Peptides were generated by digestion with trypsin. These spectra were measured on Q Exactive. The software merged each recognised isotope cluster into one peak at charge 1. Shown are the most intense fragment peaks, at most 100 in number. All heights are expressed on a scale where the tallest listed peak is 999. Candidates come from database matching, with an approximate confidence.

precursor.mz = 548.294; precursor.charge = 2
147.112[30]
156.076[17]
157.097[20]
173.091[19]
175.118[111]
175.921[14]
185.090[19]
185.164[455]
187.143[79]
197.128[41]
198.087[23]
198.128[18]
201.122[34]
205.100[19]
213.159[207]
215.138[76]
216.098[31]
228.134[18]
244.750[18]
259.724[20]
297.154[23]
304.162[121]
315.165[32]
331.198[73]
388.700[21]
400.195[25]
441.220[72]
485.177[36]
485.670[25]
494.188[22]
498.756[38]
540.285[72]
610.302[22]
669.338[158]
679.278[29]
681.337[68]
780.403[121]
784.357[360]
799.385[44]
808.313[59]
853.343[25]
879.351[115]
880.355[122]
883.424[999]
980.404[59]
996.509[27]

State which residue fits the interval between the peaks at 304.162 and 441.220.
Observed 137.058, residue mass 137.059, matched to histidine (H).

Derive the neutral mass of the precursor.
1094.573 Da, the result of (m/z minus 1.00728) times 2.

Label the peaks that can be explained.
175.118 (y1+ +R) | 304.162 (y2+ +E) | 441.220 (y3+ +H) | 540.285 (y4+ +V) | 784.357 (y6+ +DE) | 883.424 (y7+ +V) | 996.509 (y8+ +I) | 498.756 (y8++) | 213.159 (b2+ +VI) | 185.164 (a2+)

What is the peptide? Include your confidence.
VIVDEVHER
Assignment confidence: 99%
Close rivals: -

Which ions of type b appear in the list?
b2.

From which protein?
3'-5' RNA helicase YTHDC2 (YTHDC2, Q9H6S0), residues 313 to 321; the same sequence is also encoded elsewhere (other genes: 2).

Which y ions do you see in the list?
y1, y2, y3, y4, y6, y7 and y8.